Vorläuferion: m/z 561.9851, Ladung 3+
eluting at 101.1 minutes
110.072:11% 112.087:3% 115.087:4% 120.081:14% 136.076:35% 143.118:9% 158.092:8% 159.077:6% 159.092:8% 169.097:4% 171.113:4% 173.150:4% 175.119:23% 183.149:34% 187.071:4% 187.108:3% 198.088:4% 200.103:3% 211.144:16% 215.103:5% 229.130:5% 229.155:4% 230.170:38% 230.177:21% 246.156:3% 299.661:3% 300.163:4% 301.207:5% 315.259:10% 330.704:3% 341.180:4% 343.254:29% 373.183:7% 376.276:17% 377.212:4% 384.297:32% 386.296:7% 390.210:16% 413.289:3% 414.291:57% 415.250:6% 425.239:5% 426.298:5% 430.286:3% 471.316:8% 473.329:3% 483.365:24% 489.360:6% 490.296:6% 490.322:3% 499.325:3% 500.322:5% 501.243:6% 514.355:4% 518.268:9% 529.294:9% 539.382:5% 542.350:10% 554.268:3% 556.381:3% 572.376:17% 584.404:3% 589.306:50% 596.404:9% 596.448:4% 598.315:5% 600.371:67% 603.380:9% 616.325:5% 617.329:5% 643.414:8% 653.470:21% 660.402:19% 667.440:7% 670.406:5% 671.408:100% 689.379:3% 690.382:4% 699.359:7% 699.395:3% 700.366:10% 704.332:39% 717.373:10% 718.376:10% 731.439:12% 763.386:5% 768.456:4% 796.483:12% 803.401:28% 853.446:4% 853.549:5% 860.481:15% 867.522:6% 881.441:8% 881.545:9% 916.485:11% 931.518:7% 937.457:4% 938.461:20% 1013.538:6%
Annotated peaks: 112.087 = immonium R-NH3; 158.092 = y1-NH3; 159.077 = SA internal; 159.092 = immonium W; 169.097 = AP internal; 175.119 = y1; 183.149 = PL-CO internal; 187.071 = DA internal; 187.108 = VD-CO internal; 200.103 = AQ internal; 211.144 = PL internal; 215.103 = VD internal; 229.130 = y2-NH3; 230.170 = cleaved tag; 246.156 = y2; 315.259 = a1; 343.254 = b1; 373.183 = y4-NH3; 386.296 = a2; 390.210 = y4; 414.291 = b2; 425.239 = PLVD internal; 501.243 = y5-NH3; 518.268 = y5; 572.376 = a3; 589.306 = y6; 600.371 = b3; 643.414 = a4; 671.408 = b4; 704.332 = y7; 768.456 = b5; 803.401 = y8; 853.549 = a6; 881.545 = b6; 916.485 = y9; 1013.538 = y10
Sequences that fit:
  [TMT6plex]-LAWAPLVDAQGSAR (99%)
Modified residues: a TMT 6/10/11-plex tag on the N-terminus; Intensity explained: 56%; Protein match: Major facilitator superfamily domain-containing protein 3 (MFSD3, Q96ES6); Residues: 54-67; Organism: Homo sapiens

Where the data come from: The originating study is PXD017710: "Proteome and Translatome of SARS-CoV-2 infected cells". The sample derives from Homo sapiens. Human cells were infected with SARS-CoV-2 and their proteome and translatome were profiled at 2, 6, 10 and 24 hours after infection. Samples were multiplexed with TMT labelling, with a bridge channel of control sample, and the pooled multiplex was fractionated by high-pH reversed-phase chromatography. The proteins underwent trypsin digestion. Fragmentation was carried out by HCD, with Q Exactive HF as the instrument.